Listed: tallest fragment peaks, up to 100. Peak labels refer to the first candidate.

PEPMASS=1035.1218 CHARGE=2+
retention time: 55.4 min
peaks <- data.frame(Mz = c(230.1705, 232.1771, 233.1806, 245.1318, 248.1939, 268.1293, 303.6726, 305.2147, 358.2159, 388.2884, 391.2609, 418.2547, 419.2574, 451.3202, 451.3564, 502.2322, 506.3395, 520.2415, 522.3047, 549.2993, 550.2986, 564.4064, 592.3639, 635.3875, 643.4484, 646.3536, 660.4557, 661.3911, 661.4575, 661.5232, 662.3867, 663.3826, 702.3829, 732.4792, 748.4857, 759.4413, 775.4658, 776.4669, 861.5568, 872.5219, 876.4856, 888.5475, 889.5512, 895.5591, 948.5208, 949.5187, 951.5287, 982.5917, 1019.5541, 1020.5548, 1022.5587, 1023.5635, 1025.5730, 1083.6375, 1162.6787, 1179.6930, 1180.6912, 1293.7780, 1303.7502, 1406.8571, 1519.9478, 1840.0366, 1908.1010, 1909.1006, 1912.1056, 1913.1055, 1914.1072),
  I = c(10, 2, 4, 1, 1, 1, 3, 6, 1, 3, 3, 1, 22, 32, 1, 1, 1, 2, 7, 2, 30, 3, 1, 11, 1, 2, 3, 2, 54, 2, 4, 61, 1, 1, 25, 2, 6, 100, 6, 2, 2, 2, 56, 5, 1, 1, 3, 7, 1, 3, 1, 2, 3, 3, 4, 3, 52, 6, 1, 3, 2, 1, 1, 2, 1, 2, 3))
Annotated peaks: ML internal = 245.1318; intact tag = 305.2147; MLL internal = 358.2159; a1 = 391.2609; b1 = 419.2574; y1 = 451.3202; PTSFS internal = 520.2415; a2 = 522.3047; b2 = 550.2986; y2 = 564.4064; a3 = 635.3875; y3-H2O = 643.4484; b3-NH3 = 646.3536; y3 = 661.4575; b3 = 663.3826; y4 = 748.4857; b4-NH3 = 759.4413; b4 = 776.4669; a5 = 861.5568; b5-NH3 = 872.5219; b5 = 889.5512; y5 = 895.5591; y6 = 982.5917; y7 = 1083.6375; y8-H2O = 1162.6787; y8 = 1180.6912; y9 = 1293.7780; b9-H2O = 1303.7502; y10 = 1406.8571; y11 = 1519.9478
Best hit: (+304.21)-NMLLIPTSFSPLK(+304.21)
Certainty: 0.99
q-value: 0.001 | Neutral mass: 2068.229 Da | Specificity: one end was not made by the enzyme | Stretches of unproven order: none

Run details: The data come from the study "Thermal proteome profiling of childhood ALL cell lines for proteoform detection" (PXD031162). Material from Homo sapiens was analysed. Recorded for this sample: material: cells; health: childhood B cell precursor acute lymphoblastic leukemia; extract: soluble protein after heat treatment; fraction: 56. The enzyme used for digestion was trypsin. Setup: Q Exactive HF, HCD.